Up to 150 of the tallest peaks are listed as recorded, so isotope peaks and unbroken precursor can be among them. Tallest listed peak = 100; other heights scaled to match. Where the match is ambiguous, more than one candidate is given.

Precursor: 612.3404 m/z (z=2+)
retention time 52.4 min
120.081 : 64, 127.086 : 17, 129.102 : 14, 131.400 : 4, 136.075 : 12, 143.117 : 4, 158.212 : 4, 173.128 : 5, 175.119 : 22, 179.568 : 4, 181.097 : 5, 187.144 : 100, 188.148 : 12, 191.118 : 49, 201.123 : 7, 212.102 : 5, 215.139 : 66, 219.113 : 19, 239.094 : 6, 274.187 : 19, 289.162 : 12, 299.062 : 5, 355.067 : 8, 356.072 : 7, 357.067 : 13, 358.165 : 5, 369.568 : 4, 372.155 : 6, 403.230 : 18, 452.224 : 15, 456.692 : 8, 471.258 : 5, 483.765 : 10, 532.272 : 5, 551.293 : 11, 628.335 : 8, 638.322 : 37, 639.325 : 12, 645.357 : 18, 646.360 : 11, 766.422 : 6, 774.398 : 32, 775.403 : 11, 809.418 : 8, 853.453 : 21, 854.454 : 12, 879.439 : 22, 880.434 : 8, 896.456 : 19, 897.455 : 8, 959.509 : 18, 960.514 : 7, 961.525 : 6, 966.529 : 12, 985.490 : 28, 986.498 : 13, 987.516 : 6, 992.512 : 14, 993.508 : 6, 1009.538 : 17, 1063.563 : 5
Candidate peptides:
1. TLLSK(carb)SVYGGR, probability 0.85
PTMs: carbamylation on K5
Formula: C53H90N16O17
Calculated mass: 1222.6670 Da
Protein match: Dynein heavy chain, cytoplasmic (PTSG_05192, F2UAS2)
Residues: 4175-4185
Measured neutral mass: 1222.666 Da
Peak labels:
136.075,immonium Y
173.128,LS-CO internal
175.119,y1
187.144,a2
188.148,a2 M+1
201.123,LS internal
215.139,b2
289.162,y3
452.224,y4
551.293,y5
638.322,y6
639.325,y6 M+1
809.418,y7
879.439,y8-NH3
896.456,y8
897.455,y8 M+1
992.512,y9-NH3
993.508,y9-NH3 M+1
1009.538,y9

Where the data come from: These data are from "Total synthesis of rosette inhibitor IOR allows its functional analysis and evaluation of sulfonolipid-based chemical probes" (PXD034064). The digesting enzyme was trypsin.